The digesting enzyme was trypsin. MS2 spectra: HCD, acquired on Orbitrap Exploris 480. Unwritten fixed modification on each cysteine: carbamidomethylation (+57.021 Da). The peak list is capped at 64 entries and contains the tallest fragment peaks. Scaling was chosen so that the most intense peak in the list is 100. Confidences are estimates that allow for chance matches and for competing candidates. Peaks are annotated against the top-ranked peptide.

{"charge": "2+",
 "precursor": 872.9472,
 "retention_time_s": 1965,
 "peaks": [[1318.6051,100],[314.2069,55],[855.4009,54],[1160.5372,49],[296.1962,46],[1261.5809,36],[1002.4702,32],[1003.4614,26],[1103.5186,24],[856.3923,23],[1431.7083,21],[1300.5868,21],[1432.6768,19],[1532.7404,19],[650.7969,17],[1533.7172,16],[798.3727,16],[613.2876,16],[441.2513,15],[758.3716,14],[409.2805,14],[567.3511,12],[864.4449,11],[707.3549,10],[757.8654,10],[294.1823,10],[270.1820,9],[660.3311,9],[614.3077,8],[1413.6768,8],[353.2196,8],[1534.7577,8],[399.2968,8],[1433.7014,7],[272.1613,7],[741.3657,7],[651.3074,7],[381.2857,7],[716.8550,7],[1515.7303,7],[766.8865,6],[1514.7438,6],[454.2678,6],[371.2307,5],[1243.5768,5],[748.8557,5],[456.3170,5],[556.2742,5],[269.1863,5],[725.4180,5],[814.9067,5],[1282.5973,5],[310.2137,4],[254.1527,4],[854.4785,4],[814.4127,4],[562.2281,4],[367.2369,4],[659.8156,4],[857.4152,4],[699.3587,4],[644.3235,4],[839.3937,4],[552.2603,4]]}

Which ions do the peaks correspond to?
294.1823: y2 +FK, 441.2513: y3 +F, 556.2742: y4 +D, 613.2876: y5 +G, 741.3657: y6 +Q, 798.3727: y7 +G, 855.4009: y8 +G, 1002.4702: y9 +F, 1103.5186: y10 +T, 552.2603: y10(2+), 1160.5372: y11 +G, 1261.5809: y12 +T, 1318.6051: y13 +G, 659.8156: y13(2+), 1431.7083: y14 +L, 1532.7404: y15 +T, 766.8865: y15(2+), 314.2069: b3 +VLT, 1243.5768: y12-H2O, 1300.5868: y13-H2O, 650.7969: y13-H2O(2+), 1413.6768: y14-H2O, 707.3549: y14-H2O(2+), 1514.7438: y15-H2O, 1515.7303: y15-NH3, 757.8654: y15-H2O(2+), 758.3716: y15-NH3(2+), 814.4127: y16-H2O(2+), 814.9067: y16-NH3(2+), 296.1962: b3-H2O, 409.2805: b4-H2O, 567.3511: b6-H2O, 725.4180: b8-H2O, 1433.7014: b15-H2O, 864.4449: prec-NH3(2+), 254.1527: TLG-H2O internal, 272.1613: TLG internal

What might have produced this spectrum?
VLTLGTGTFGGQGDFFK (prob. 99%)

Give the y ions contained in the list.
y2, y3, y4, y5, y6, y7, y8, y9, y10, y11, y12, y13, y14 and y15.

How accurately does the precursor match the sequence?
Computed m/z 872.9489, giving -1.9 ppm error.

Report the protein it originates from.
Oxidoreductase, aldo/keto reductase family (MXAN_7043, Q1CWR7), residues 17 to 33.

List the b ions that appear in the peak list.
b3.